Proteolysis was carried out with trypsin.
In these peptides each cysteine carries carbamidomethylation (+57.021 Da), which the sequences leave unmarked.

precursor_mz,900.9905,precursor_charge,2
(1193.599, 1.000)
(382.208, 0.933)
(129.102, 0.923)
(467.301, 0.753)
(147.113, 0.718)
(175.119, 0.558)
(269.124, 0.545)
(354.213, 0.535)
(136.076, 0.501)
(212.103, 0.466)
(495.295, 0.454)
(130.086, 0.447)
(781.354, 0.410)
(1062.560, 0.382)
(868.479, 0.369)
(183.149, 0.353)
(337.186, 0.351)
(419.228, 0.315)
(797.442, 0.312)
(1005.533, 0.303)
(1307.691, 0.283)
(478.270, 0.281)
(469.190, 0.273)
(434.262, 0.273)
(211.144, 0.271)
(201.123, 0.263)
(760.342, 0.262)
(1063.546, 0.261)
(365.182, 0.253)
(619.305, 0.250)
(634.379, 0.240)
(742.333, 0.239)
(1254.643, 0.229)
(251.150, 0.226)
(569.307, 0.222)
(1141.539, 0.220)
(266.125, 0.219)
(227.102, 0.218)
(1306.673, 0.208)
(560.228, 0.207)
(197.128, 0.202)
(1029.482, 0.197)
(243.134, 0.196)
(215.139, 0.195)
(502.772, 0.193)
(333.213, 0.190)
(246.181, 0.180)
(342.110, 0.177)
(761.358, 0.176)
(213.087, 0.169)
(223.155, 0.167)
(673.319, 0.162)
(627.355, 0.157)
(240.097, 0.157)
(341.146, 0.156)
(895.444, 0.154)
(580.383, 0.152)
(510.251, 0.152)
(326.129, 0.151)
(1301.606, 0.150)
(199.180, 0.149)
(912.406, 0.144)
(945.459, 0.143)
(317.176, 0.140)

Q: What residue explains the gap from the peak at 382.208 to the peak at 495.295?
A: Delta = 113.087; match: leucine or isoleucine (L/I) (residue mass 113.084).

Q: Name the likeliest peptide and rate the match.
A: LPNGLIMGHAYSITSVK 0.99

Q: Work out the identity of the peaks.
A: {"129.10": "y1-H2O", "130.09": "y1-NH3", "136.08": "immonium Y", "147.11": "y1", "183.15": "a2", "197.13": "int. IT-H2O", "201.12": "int. SI", "211.14": "b2", "212.10": "int. PN", "215.14": "int. IT", "246.18": "y2", "266.13": "int. GHA", "269.12": "int. PNG", "326.13": "int. MGH", "333.21": "y3", "354.21": "a4", "365.18": "b4-NH3", "382.21": "b4", "434.26": "y4", "467.30": "a5", "478.27": "b5-NH3", "495.30": "b5", "502.77": "b10^2", "619.31": "b12-NH3^2", "634.38": "y6", "797.44": "y7", "868.48": "y8", "1005.53": "y9", "1062.56": "y10", "1193.60": "y11", "1254.64": "b12", "1306.67": "y12"}

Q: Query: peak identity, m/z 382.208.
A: That's b4 at m/z 382.208, in other words the first 4 residues (LPNG), charge 1+.

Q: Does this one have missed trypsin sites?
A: None.

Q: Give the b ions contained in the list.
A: b2, b4, b5, b10 and b12.

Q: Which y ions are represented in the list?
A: y1, y2, y3, y4, y6, y7, y8, y9, y10, y11 and y12.